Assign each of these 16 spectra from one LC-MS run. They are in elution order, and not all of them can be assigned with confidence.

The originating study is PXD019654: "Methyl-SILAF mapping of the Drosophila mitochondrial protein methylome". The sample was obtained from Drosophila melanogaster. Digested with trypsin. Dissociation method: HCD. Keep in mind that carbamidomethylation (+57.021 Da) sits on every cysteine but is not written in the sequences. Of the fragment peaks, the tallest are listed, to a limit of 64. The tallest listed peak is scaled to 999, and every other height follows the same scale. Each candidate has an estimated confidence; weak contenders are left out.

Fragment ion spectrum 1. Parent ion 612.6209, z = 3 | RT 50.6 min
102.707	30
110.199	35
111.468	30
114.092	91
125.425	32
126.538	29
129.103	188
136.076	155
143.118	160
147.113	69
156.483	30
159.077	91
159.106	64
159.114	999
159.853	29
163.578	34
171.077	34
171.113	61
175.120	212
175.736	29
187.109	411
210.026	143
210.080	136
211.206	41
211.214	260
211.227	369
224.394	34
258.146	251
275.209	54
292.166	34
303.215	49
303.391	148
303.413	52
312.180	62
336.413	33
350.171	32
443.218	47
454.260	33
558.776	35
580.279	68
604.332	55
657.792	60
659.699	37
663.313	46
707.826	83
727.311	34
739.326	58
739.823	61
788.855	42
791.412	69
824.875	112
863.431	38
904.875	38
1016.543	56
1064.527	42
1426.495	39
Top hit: SVAVYSEQDKM[Oxidation]HMHR isolated at M+2, 99%
Intensity explained: 51% | Backbone bonds with an ion: 9 of 14 | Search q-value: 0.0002 | Precursor neutral mass: 1834.841 Da (M+2 peak)
Identified fragments:
175.120: y1
312.180: y2
443.218: y3
580.279: y4
727.311: y5
657.792: y10++
739.326: y11++
788.855: y12++
187.109: b2
258.146: b3
663.313: y5-CH4SO
791.412: y6-CH4SO
159.114: a2
143.118: VA-CO internal
171.113: VA internal
350.171: VYS internal
136.076: immonium Y
739.823: y11++ isotope

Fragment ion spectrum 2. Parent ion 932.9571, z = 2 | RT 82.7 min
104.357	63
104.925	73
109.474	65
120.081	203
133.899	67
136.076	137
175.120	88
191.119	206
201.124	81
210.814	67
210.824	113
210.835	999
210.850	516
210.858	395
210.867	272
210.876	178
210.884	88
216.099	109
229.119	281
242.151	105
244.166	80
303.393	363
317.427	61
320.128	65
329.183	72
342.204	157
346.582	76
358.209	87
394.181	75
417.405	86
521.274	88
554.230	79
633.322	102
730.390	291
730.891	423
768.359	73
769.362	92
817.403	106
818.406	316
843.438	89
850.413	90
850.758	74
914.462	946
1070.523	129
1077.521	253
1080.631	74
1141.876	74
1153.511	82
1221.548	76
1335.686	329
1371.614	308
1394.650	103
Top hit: DLIQSTEYPPSAESQAK isolated at M+1, 90%
Intensity explained: 27% | Backbone bonds with an ion: 7 of 16 | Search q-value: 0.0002 | Precursor neutral mass: 1863.900 Da (M+1 peak)
Identified fragments:
633.322: y6
817.403: y8
914.462: y9
1077.521: y10
1394.650: y13
818.406: y15++
229.119: b2
342.204: b3
329.183: y3-NH3
201.124: a2
136.076: immonium Y

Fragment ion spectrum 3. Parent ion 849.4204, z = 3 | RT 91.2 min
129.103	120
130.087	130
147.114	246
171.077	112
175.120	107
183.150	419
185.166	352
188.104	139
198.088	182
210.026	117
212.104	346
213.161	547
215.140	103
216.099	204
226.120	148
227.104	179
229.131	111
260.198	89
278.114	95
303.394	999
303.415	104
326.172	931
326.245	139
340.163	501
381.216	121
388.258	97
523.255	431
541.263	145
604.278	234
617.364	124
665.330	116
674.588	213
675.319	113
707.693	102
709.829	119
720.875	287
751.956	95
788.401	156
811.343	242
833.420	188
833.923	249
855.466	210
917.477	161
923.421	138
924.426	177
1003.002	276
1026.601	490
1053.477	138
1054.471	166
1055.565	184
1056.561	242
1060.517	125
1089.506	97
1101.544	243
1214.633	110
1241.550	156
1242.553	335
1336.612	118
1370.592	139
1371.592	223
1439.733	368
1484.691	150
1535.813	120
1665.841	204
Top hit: QSPIDPNQPEPQIMDHTTQQLK isolated at M+1, 99%
Intensity explained: 39% | Backbone bonds with an ion: 12 of 21 | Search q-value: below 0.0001 | Precursor neutral mass: 2545.239 Da (M+1 peak)
Identified fragments:
147.114: y1
260.198: y2
388.258: y3
617.364: y5
855.466: y7
1101.544: y9
1214.633: y10
1439.733: y12
1665.841: y14
833.420: y14++
1003.002: y17++
1060.517: y18++
216.099: b2
541.263: b5
129.103: y1-H2O
130.087: y1-NH3
198.088: b2-H2O
523.255: b5-H2O
1089.506: b10-NH3
188.104: a2
326.172: PID internal
340.163: PNQ internal
665.330: PIDPNQ internal
833.923: y14++ isotope

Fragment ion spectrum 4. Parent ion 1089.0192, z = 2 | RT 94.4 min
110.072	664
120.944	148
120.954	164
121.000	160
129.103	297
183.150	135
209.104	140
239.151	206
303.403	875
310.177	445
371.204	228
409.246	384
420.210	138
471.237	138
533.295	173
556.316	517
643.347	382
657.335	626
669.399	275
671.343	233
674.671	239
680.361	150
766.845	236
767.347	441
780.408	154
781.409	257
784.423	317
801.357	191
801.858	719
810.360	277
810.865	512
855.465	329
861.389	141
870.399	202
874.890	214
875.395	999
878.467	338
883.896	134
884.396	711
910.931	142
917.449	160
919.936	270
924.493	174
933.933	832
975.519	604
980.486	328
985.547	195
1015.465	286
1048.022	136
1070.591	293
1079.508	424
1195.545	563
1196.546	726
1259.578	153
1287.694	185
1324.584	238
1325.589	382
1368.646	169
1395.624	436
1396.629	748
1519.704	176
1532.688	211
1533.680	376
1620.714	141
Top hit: VRDATNPYYDEAHSFVYK isolated at M+2, 99%
Intensity explained: 63% | Backbone bonds with an ion: 10 of 17 | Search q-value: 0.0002 | Precursor neutral mass: 2176.024 Da (M+2 peak)
Identified fragments:
310.177: y2
409.246: y3
556.316: y4
643.347: y5
780.408: y6
980.486: y8
371.204: b3
657.335: b6
917.449: b8
1195.545: b10
1324.584: b11
1395.624: b12
1532.688: b13
766.845: b13++
810.360: b14++
883.896: b15++
129.103: y1-H2O
239.151: b2-NH3
801.357: b14-H2O++
874.890: b15-H2O++
1079.508: precursor-NH3++
209.104: AH internal
471.237: HSFV internal
110.072: immonium H
767.347: b13++ isotope
781.409: y6 isotope
801.858: b14-H2O++ isotope
810.865: b14++ isotope
875.395: b15-H2O++ isotope
884.396: b15++ isotope
1196.546: b10 isotope
1325.589: b11 isotope
1396.629: b12 isotope
1533.680: b13 isotope

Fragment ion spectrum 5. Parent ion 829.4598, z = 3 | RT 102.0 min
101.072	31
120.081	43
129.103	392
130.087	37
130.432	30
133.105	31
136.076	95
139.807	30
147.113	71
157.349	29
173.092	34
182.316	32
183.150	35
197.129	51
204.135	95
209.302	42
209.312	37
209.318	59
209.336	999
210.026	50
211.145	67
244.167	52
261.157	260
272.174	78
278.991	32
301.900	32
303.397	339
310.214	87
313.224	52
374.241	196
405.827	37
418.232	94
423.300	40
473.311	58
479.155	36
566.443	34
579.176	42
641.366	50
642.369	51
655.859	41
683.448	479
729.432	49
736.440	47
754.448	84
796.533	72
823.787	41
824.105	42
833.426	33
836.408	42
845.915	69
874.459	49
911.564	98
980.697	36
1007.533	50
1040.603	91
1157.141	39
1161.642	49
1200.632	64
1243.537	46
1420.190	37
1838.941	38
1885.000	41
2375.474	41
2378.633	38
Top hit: KALEQALKGTASSCEDIPIVIGGK isolated at M+1, 90%
Intensity explained: 41% | Backbone bonds with an ion: 12 of 23 | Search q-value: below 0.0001 | Precursor neutral mass: 2485.358 Da (M+1 peak)
Identified fragments:
147.113: y1
204.135: y2
261.157: y3
374.241: y4
473.311: y5
683.448: y7
796.533: y8
911.564: y9
1200.632: y11
313.224: b3
641.366: b6
754.448: b7
129.103: y1-H2O
130.087: y1-NH3
736.440: b7-H2O
836.408: b16-H2O++
310.214: PIV internal
423.300: IPIV internal
101.072: immonium Q
642.369: b6 isotope

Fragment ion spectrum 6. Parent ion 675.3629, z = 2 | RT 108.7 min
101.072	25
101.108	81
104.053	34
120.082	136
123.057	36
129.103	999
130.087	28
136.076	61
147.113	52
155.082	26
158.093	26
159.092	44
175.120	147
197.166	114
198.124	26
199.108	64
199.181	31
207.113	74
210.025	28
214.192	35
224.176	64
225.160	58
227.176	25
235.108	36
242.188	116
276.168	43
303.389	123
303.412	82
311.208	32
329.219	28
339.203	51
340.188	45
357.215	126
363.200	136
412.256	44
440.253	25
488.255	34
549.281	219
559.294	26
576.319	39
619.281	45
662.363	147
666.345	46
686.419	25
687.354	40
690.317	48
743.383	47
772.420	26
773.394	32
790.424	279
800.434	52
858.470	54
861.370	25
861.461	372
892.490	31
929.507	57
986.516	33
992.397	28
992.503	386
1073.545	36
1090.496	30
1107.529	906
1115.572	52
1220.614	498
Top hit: KLDMAQLWSTR isolated at M+1, 99%
Intensity explained: 63% | Backbone bonds with an ion: 10 of 10 | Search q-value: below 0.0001 | Precursor neutral mass: 1348.711 Da (M+1 peak)
Identified fragments:
175.120: y1
276.168: y2
363.200: y3
549.281: y4
662.363: y5
790.424: y6
861.461: y7
992.503: y8
1107.529: y9
1220.614: y10
242.188: b2
357.215: b3
488.255: b4
559.294: b5
687.354: b6
800.434: b7
986.516: b8
1073.545: b9
158.093: y1-NH3
772.420: y6-H2O
773.394: y6-NH3
1090.496: y9-NH3
224.176: b2-H2O
225.160: b2-NH3
339.203: b3-H2O
340.188: b3-NH3
101.108: a1
214.192: a2
329.219: a3
666.345: precursor-NH3++
101.072: immonium Q
104.053: immonium M
159.092: immonium W

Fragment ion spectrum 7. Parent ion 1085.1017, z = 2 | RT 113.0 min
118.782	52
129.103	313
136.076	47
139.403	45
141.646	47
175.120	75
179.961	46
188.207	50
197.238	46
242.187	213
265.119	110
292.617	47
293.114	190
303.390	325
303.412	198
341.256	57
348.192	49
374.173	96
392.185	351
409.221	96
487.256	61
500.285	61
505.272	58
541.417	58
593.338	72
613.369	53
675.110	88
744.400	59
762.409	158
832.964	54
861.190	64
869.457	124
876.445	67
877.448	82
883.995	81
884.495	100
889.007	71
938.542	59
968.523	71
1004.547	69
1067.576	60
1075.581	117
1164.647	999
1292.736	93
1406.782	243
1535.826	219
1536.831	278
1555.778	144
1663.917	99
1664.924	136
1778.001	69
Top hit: EYVLKENKPVVFEALAYR isolated at M+1, 99%
Intensity explained: 71% | Backbone bonds with an ion: 13 of 17 | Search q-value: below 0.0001 | Precursor neutral mass: 2168.189 Da (M+1 peak)
Identified fragments:
175.120: y1
409.221: y3
593.338: y5
869.457: y7
968.523: y8
1067.576: y9
1164.647: y10
1292.736: y11
1406.782: y12
1535.826: y13
1663.917: y14
889.007: y15++
938.542: y16++
293.114: b2
392.185: b3
505.272: b4
762.409: b6
876.445: b7
1004.547: b8
374.173: b3-H2O
487.256: b4-H2O
744.400: b6-H2O
265.119: a2
1075.581: precursor-H2O++
242.187: LK internal
341.256: VLK internal
348.192: LAY internal
500.285: KENK internal
136.076: immonium Y
877.448: b7 isotope
1536.831: y13 isotope
1664.924: y14 isotope

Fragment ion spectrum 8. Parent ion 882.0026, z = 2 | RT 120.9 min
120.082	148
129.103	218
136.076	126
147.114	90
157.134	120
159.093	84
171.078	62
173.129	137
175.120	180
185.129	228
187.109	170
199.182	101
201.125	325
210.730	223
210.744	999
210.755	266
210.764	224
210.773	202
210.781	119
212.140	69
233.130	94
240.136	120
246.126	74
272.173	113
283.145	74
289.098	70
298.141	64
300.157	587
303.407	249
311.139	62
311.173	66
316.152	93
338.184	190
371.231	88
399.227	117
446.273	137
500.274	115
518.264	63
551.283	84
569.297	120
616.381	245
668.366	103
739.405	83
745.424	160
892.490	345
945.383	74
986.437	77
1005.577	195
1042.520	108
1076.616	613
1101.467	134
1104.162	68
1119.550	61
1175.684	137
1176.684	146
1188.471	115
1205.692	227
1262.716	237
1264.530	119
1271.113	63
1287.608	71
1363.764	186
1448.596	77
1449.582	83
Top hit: ALDVTSVAIFEGINKGK isolated at M+1, 90%
Intensity explained: 46% | Backbone bonds with an ion: 12 of 16 | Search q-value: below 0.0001 | Precursor neutral mass: 1761.991 Da (M+1 peak)
Identified fragments:
147.114: y1
446.273: y4
616.381: y6
745.424: y7
892.490: y8
1005.577: y9
1076.616: y10
1175.684: y11
1262.716: y12
1363.764: y13
185.129: b2
300.157: b3
399.227: b4
500.274: b5
129.103: y1-H2O
187.109: y2-NH3
569.297: b6-H2O
668.366: b7-H2O
739.405: b8-H2O
157.134: a2
371.231: a4
298.141: DVT-H2O internal
316.152: DVT internal
120.082: immonium F
1176.684: y11 isotope

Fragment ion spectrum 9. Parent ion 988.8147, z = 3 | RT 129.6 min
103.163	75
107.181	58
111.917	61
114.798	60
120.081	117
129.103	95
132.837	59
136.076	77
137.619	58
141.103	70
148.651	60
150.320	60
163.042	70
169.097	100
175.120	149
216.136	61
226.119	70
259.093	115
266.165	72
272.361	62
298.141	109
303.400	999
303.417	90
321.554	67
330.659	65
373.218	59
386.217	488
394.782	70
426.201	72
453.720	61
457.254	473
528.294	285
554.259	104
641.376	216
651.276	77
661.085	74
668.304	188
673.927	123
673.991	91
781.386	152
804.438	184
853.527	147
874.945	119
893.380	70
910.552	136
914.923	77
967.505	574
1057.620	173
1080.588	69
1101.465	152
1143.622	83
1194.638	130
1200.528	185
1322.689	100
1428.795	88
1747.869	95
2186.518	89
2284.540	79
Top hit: MSLEEYYNAVP[Oxidation]AEQQNIYYLAAPNR isolated at M+1, 80%; M[Oxidation]SLEEYYNAVPAEQQNIYYLAAPNR isolated at M+1, 10%
These differ only in where the modification sits.
Precursor neutral mass: 2963.422 Da (M+1 peak)
Identified fragments (best match):
175.120: y1
386.217: y3
457.254: y4
528.294: y5
641.376: y6
804.438: y7
967.505: y8
1080.588: y9
1194.638: y10
1322.689: y11
1101.465: b9
1200.528: b10
141.103: AP-CO internal
169.097: AP internal
259.093: EE internal
554.259: NIYY internal
136.076: immonium Y

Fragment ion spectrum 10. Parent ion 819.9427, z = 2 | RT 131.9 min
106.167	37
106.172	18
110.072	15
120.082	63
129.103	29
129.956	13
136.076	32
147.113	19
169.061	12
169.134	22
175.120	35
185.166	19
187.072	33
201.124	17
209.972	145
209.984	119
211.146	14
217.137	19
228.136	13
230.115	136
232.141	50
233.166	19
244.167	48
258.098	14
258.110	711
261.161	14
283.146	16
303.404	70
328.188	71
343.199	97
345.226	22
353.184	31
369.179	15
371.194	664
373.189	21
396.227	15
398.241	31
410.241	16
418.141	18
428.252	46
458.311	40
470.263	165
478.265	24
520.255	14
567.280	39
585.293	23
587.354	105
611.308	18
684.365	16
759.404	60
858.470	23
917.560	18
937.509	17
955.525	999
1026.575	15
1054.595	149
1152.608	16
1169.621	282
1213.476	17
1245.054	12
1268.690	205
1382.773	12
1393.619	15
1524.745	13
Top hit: [Formyl]-TGAIVDVPVGDELLGR, 90%
Precursor mass error: +5.1 ppm | Intensity explained: 79% | Backbone bonds with an ion: 14 of 15 | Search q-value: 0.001 | Precursor neutral mass: 1637.871 Da
Identified fragments:
175.120: y1
232.141: y2
345.226: y3
458.311: y4
587.354: y5
759.404: y7
858.470: y8
955.525: y9
478.265: y9++
1054.595: y10
1169.621: y11
1268.690: y12
187.072: b2
258.110: b3
371.194: b4
470.263: b5
585.293: b6
684.365: b7
937.509: b10
169.061: b2-H2O
353.184: b4-H2O
567.280: b6-H2O
230.115: a3
343.199: a4
328.188: IVD internal
369.179: PVGD internal
611.308: PVGDEL internal

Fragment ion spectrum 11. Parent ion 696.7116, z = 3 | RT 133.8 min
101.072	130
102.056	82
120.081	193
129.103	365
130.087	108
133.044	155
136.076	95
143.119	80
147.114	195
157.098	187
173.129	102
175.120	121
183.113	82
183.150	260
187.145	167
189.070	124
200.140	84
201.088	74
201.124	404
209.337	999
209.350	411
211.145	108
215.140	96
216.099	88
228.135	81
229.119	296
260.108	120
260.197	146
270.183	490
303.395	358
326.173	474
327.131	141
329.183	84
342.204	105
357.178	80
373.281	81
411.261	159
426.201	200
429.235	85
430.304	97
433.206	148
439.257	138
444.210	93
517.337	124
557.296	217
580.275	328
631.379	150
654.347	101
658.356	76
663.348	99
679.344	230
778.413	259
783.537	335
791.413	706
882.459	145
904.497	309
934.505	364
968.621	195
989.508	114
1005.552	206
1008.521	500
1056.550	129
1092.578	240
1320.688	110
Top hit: IDISQPIDISTLCNSGLLK isolated at M+1, 99%
Intensity explained: 42% | Backbone bonds with an ion: 17 of 18 | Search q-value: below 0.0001 | Precursor neutral mass: 2087.113 Da (M+1 peak)
Identified fragments:
147.114: y1
260.197: y2
373.281: y3
187.145: y3++
430.304: y4
517.337: y5
631.379: y6
791.413: y7
904.497: y8
1005.552: y9
1092.578: y10
1320.688: y12
229.119: b2
342.204: b3
429.235: b4
557.296: b5
654.347: b6
882.459: b8
129.103: y1-H2O
130.087: y1-NH3
201.124: a2
326.173: PID internal
329.183: ISQ internal
439.257: PIDI internal
444.210: DISQ internal
101.072: immonium Q
133.044: immonium C(cam)

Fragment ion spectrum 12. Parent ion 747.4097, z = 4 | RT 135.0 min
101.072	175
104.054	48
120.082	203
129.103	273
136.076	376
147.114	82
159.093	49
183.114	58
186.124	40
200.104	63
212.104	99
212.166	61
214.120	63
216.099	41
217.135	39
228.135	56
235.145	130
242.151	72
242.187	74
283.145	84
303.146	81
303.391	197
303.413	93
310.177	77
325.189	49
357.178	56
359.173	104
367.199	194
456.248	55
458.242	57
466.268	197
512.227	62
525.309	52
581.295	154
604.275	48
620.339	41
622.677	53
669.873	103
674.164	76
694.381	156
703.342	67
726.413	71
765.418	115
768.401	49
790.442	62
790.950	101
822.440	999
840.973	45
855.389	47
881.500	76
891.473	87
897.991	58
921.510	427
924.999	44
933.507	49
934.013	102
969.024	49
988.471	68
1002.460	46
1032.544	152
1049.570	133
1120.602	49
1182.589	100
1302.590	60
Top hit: LKKPNWNPFNVLQTNAAQVGALDVGYK isolated at M+1, 99%
Intensity explained: 77% | Backbone bonds with an ion: 19 of 26 | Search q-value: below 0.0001 | Precursor neutral mass: 2985.610 Da (M+1 peak)
Identified fragments:
147.114: y1
310.177: y2
367.199: y3
466.268: y4
581.295: y5
694.381: y6
765.418: y7
822.440: y8
921.510: y9
1049.570: y10
1120.602: y11
242.187: b2
881.500: b7
620.339: b10++
669.873: b11++
726.413: b12++
790.442: b13++
840.973: b14++
897.991: b15++
933.507: b16++
622.677: b16+++
969.024: b17++
129.103: y1-H2O
1032.544: y10-NH3
924.999: b16-NH3++
186.124: NV-CO internal
200.104: AQ internal
212.104: PN internal
214.120: NV internal
216.099: TN internal
228.135: QV internal
242.151: LQ internal
357.178: GALD internal
359.173: NPF internal
458.242: PFNV internal
512.227: PNWN internal
101.072: immonium Q
120.082: immonium F
136.076: immonium Y
159.093: immonium W
790.950: b13++ isotope
934.013: b16++ isotope

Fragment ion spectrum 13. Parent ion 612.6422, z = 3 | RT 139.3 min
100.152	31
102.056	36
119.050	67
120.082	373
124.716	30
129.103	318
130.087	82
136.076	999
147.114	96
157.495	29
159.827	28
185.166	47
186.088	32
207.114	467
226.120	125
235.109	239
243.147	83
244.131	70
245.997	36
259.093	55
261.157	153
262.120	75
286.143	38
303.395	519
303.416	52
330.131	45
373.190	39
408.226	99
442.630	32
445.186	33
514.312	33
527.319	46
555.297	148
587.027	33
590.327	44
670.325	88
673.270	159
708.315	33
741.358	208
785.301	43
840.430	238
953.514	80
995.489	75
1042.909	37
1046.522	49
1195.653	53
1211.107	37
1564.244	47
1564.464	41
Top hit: YAEEFNKLVADFFNK isolated at M+1, 99%
Intensity explained: 71% | Backbone bonds with an ion: 10 of 14 | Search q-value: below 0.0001 | Precursor neutral mass: 1834.905 Da (M+1 peak)
Identified fragments:
147.114: y1
261.157: y2
408.226: y3
555.297: y4
670.325: y5
741.358: y6
840.430: y7
953.514: y8
1195.653: y10
235.109: b2
995.489: b8
129.103: y1-H2O
130.087: y1-NH3
243.147: y2-H2O
244.131: y2-NH3
207.114: a2
259.093: EE internal
262.120: FN internal
286.143: VAD internal
330.131: AEE internal
102.056: immonium E
120.082: immonium F
136.076: immonium Y

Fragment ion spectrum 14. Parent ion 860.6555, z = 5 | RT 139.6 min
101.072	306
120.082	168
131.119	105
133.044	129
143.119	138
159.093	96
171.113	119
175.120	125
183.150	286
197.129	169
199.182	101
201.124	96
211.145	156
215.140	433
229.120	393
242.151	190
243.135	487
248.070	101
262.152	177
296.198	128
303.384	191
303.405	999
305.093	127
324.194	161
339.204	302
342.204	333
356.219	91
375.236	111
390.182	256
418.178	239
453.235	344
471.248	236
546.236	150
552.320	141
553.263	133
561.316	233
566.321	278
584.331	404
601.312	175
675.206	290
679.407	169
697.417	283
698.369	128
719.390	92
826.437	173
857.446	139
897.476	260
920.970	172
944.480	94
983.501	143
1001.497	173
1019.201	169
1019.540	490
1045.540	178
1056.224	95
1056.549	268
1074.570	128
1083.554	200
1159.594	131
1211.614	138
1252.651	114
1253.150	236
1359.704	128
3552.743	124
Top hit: EIVELICSGIQPLQNVSVLDHIGKDQSLQWAQHWISR isolated at M+2, 70%; EIVELICSGIQPLQN[Deamidated]VSVLDHIGKDQSLQWAQHWISR isolated at M+1, 25%
A deamidated peptide is hard to tell from a heavier isotope of the unmodified one.
Precursor neutral mass: 4298.241 Da (M+2 peak)
Identified fragments (best match):
175.120: y1
262.152: y2
375.236: y3
561.316: y4
698.369: y5
826.437: y6
897.476: y7
1083.554: y8
1211.614: y9
1045.540: y17++
1159.594: y19++
1252.651: y21++
1019.201: y26+++
243.135: b2
342.204: b3
471.248: b4
584.331: b5
697.417: b6
857.446: b7
944.480: b8
1001.497: b9
324.194: b3-H2O
453.235: b4-H2O
566.321: b5-H2O
679.407: b6-H2O
983.501: b9-H2O
215.140: a2
143.119: GI-CO internal
171.113: GI internal
183.150: PL-CO internal
201.124: SL internal
211.145: PL internal
229.120: VE internal
242.151: IQ internal
248.070: CS internal
305.093: CSG internal
339.204: IQP internal
356.219: ELI internal
418.178: ICSG internal
552.320: PLQNV internal
101.072: immonium Q
133.044: immonium C(cam)
159.093: immonium W
1019.540: y26+++ isotope
1253.150: y21++ isotope

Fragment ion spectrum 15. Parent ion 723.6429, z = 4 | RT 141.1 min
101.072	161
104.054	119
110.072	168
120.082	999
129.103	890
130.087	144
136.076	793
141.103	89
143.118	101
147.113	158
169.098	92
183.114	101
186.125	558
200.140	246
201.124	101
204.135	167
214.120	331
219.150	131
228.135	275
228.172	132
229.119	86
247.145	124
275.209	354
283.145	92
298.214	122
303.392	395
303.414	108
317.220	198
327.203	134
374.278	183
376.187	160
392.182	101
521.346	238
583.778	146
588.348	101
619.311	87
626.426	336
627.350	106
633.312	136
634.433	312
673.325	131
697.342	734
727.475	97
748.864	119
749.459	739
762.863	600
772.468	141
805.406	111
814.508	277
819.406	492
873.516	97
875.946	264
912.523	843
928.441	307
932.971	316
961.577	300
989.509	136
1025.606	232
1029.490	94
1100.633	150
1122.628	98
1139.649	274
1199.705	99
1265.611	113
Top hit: KVGLGGDGEDTHVQMLLNLYDLFVKK isolated at M+2, 99%
Intensity explained: 73% | Backbone bonds with an ion: 18 of 25 | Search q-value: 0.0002 | Precursor neutral mass: 2890.542 Da (M+2 peak)
Identified fragments:
147.113: y1
275.209: y2
374.278: y3
521.346: y4
634.433: y5
749.459: y6
912.523: y7
1025.606: y8
1139.649: y9
228.172: b2
627.350: b7
928.441: b10
1029.490: b11
583.778: b12++
1265.611: b13
633.312: b13++
697.342: b14++
762.863: b15++
819.406: b16++
875.946: b17++
932.971: b18++
989.509: b19++
129.103: y1-H2O
130.087: y1-NH3
1122.628: y9-NH3
219.150: b5-H2O++
200.140: VQ-CO internal
201.124: DL-CO internal
228.135: VQ internal
229.119: DL internal
247.145: FV internal
327.203: VGLG internal
376.187: DLF internal
392.182: LYD internal
101.072: immonium Q
104.054: immonium M
110.072: immonium H
120.082: immonium F
136.076: immonium Y

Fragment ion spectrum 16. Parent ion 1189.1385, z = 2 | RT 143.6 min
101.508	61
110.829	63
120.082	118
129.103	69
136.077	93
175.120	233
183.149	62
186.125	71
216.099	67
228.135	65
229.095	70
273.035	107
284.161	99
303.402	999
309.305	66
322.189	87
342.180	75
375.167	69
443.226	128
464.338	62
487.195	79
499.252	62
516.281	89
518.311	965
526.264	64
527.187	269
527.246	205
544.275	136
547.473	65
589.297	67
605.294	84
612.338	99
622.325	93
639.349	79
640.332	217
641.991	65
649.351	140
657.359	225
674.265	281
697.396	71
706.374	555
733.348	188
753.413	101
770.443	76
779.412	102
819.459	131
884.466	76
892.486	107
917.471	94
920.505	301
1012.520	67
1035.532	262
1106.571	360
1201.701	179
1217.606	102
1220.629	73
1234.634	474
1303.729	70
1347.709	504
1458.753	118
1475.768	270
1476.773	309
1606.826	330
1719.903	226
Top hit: LTTNNLLMQLQADTIGMPVFR isolated at M+1, 99%
Intensity explained: 65% | Backbone bonds with an ion: 15 of 20 | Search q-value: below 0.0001 | Precursor neutral mass: 2376.262 Da (M+1 peak)
Identified fragments:
175.120: y1
322.189: y2
518.311: y4
649.351: y5
706.374: y6
819.459: y7
920.505: y8
1035.532: y9
1106.571: y10
1234.634: y11
1347.709: y12
1475.768: y13
1606.826: y14
1719.903: y15
544.275: b5
657.359: b6
770.443: b7
1217.606: y11-NH3
1458.753: y13-NH3
526.264: b5-H2O
527.246: b5-NH3
639.349: b6-H2O
640.332: b6-NH3
753.413: b7-NH3
884.466: b8-NH3
1012.520: b9-NH3
516.281: a5
216.099: TN internal
228.135: NL internal
229.095: NN internal
342.180: NNL internal
443.226: TNNL internal
120.082: immonium F
1476.773: y13 isotope